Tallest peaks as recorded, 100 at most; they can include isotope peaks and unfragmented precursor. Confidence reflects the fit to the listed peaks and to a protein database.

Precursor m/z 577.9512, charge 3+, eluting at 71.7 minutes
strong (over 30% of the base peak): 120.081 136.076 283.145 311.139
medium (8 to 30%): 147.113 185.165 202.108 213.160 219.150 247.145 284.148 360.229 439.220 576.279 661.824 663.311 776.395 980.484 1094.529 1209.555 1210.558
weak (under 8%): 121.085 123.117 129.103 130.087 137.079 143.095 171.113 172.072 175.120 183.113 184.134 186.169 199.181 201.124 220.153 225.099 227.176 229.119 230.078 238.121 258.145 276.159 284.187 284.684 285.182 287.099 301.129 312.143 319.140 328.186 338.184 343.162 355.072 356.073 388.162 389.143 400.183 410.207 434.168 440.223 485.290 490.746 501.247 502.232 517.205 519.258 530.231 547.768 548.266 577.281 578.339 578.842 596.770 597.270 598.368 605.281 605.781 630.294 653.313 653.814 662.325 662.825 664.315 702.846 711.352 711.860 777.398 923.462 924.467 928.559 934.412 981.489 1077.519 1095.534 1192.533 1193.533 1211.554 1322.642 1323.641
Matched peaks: {"147.113": "y1", "276.159": "y2", "439.220": "y3", "576.279": "y4", "663.311": "y5", "776.395": "y6", "923.462": "y7", "980.484": "y8", "490.746": "y8^2", "1094.529": "y9", "547.768": "y9^2", "1209.555": "y10", "605.281": "y10^2", "1322.642": "y11", "661.824": "y11^2", "711.352": "y12^2", "311.139": "b2", "410.207": "b3", "129.103": "y1-H2O", "130.087": "y1-NH3", "258.145": "y2-H2O", "1192.533": "y10-NH3", "596.770": "y10-NH3^2", "653.313": "y11-NH3^2", "702.846": "y12-NH3^2", "283.145": "a2", "172.072": "int. NG", "183.113": "int. LS-H2O", "185.165": "int. VL-CO", "201.124": "int. LS", "213.160": "int. VL", "219.150": "int. FV-CO", "225.099": "int. SH", "229.119": "int. LD", "230.078": "int. DN", "247.145": "int. FV", "287.099": "int. DNG", "301.129": "int. HY", "319.140": "int. NGF", "328.186": "int. VLD", "338.184": "int. LSH", "343.162": "int. LDN", "360.229": "int. FVL", "388.162": "int. SHY", "400.183": "int. LDNG", "434.168": "int. DNGF", "501.247": "int. LSHY", "517.205": "int. SHYE", "120.081": "immonium F", "136.076": "immonium Y", "121.085": "immonium F M+1", "137.079": "immonium Y M+1", "186.169": "int. VL-CO M+1", "220.153": "int. FV-CO M+1", "284.148": "a2 M+1", "312.143": "b2 M+1", "440.223": "y3 M+1", "548.266": "y9^2 M+1", "577.281": "y4 M+1", "597.270": "y10-NH3^2 M+1", "605.781": "y10^2 M+1", "653.814": "y11-NH3^2 M+1", "662.325": "y11^2 M+1", "662.825": "y11^2 M+2", "664.315": "y5 M+1", "711.860": "y12^2 M+1", "777.398": "y6 M+1", "924.467": "y7 M+1", "981.489": "y8 M+1", "1095.534": "y9 M+1", "1193.533": "y10-NH3 M+1", "1210.558": "y10 M+1", "1211.554": "y10 M+2", "1323.641": "y11 M+1"}
Candidates, best first:
  YFVLDNGFLSHYEK [0.99]
Mods: none; Precursor mass error: +0.8 ppm; Share of listed intensity explained: 89%; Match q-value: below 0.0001; Protein: Uncharacterized protein (Esi_0041_0117, D8LMW4); Location: 1146-1159; Precursor neutral mass: 1730.832 Da

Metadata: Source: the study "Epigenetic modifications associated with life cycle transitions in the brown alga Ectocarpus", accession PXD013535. Sample from Ectocarpus siliculosus. Proteolytic enzyme: trypsin. How were the spectra acquired? On Q Exactive HF-X, using HCD.